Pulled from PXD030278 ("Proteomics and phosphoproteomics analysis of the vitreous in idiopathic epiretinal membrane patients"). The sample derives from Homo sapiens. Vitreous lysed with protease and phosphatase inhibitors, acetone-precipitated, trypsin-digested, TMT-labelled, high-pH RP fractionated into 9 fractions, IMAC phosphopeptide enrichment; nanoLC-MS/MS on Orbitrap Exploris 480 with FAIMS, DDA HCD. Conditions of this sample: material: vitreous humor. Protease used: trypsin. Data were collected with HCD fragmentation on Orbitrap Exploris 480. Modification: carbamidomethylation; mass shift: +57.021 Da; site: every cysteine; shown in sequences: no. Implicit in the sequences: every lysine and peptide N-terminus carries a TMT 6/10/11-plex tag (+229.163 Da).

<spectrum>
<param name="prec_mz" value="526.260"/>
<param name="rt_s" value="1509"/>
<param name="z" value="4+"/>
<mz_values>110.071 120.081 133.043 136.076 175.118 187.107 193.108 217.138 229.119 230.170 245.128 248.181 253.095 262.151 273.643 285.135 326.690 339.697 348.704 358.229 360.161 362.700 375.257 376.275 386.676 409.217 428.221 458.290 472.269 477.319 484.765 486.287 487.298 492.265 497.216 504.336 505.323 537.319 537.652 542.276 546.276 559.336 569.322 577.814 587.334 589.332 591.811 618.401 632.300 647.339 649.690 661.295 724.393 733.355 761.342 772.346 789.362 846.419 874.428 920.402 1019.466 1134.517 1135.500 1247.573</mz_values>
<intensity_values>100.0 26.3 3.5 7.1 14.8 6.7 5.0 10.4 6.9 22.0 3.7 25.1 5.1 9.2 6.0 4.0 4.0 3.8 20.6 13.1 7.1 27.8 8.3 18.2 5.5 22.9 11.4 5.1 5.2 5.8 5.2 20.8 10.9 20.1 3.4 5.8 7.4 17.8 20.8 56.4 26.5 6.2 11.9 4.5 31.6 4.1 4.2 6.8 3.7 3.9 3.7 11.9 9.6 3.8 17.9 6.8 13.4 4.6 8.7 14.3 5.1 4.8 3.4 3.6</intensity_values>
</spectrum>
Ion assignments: 175.118 [y1]; 262.151 [y2]; 409.217 [y3]; 546.276 [y4]; 273.643 [y4²⁺]; 661.295 [y5]; 789.362 [y6]; 920.402 [y7]; 1019.466 [y8]; 1247.573 [y10]; 358.229 [b1]; 486.287 [b2]; 587.334 [b3]; 724.393 [b4]; 362.700 [b4²⁺]; 428.221 [b5²⁺]; 484.765 [b6²⁺]; 542.276 [b7²⁺]; 591.811 [b8²⁺]; 245.128 [y2-NH3]; 772.346 [y6-NH3]; 386.676 [y6-NH3²⁺]; 569.322 [b3-H2O]; 458.290 [a2]; 559.336 [a3]; 229.119 [int. LD]; 253.095 [int. DH]; 285.135 [int. HF]; 360.161 [int. MLD]; 497.216 [int. HMLD]; 110.071 [H immonium]; 120.081 [F immonium]; 230.170 [intact tag]
Top candidate: QQTHMLDVMQDHFSR - 99%
Modifications: only the fixed ones | Molecular formula: C86[13C]4H141N26[15N]O27S2 | Backbone bonds with an ion: 14 of 14 | Source protein: Clusterin (CLU, P10909) | Location: 168-182 | Residues the ladder does not order: none